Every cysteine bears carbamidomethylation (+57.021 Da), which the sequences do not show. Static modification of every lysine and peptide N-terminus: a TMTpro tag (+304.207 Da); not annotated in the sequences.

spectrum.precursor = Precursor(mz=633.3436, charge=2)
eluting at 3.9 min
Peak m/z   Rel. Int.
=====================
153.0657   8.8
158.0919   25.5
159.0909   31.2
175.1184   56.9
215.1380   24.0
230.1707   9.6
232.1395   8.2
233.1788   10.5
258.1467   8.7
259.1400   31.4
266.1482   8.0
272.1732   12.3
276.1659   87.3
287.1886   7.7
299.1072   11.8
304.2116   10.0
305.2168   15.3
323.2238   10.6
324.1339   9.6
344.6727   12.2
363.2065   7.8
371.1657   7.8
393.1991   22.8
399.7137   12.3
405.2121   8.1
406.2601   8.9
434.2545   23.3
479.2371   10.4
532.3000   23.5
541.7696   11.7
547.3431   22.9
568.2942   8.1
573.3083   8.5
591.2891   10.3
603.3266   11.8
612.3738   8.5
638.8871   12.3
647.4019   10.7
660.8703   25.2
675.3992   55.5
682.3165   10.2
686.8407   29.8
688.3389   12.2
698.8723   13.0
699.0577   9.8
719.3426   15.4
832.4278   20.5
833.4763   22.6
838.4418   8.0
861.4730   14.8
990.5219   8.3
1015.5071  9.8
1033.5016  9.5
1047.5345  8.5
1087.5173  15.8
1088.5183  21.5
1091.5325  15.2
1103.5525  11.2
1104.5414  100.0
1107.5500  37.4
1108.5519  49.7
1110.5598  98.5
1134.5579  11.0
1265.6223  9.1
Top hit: EIQWETR, 99%
Elemental formula: C50[13C]7H89N13[15N]2O17; Share of listed intensity explained: 36%; Bond coverage: 6 of 6; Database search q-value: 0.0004; Protein: Oxysterol-binding protein-related protein 9 (OSBPL9, Q96SU4); Taxon: Homo sapiens
Ions assigned: 276.17: y2 | 175.12: y1 | 675.40: b3 | 259.14: y2-NH3 | 159.09: imm W | 158.09: y1-NH3 | 434.25: b1 | 547.34: b2 | 833.48: a4 | 832.43: y6 | 719.34: y5 | 861.47: b4 | 647.40: a3 | 591.29: y4 | 406.26: a1 | 990.52: b5 | 405.21: y3

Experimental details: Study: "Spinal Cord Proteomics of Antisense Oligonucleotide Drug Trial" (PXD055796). In terms of species, the sample is from Homo sapiens. Sample details: run type: fraction series; material: spinal cord tissue; extract: high-pH reversed-phase peptide fraction; fraction: 58. Cleaved with trypsin. These are HCD spectra acquired on Orbitrap Astral.